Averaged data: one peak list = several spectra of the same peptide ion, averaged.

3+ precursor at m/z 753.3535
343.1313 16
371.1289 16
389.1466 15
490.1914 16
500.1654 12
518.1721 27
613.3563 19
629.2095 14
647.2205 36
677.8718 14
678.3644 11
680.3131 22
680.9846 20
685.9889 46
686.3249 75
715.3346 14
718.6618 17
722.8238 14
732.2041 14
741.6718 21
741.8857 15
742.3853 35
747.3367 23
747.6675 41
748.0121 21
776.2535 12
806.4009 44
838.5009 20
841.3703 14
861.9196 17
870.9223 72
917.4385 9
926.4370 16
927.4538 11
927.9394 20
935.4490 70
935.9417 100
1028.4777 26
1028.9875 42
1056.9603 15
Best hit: DSWEEEEEEEKPKPAAVQK [90%]
Modified residues: none
Formula: C97H148N24O38
Calculated monoisotopic mass: 2257.0386 Da
Explained intensity: 75%
Residues the ladder does not order: D1-S2, E7-K11, P12-K13, P14-K19
Peak assignments:
y6	613.3563
y8	838.5009
y13++	741.8857
y14++	806.4009
y15++	870.9223
y16++	935.4490
y17++	1028.4777
y17+++	685.9889
b3	389.1466
b4	518.1721
b5	647.2205
b6	776.2535
y15-H2O++	861.9196
y16-H2O++	926.4370
b3-H2O	371.1289
b4-H2O	500.1654
b5-H2O	629.2095
a4	490.1914
prec-H2O+++	747.3367
prec-NH3+++	747.6675
y17+++ isotope	686.3249
prec-NH3+++ isotope	748.0121
y16++ isotope	935.9417
y17++ isotope	1028.9875

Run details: Sample organism: Zea mays. Fragmentation type: CID.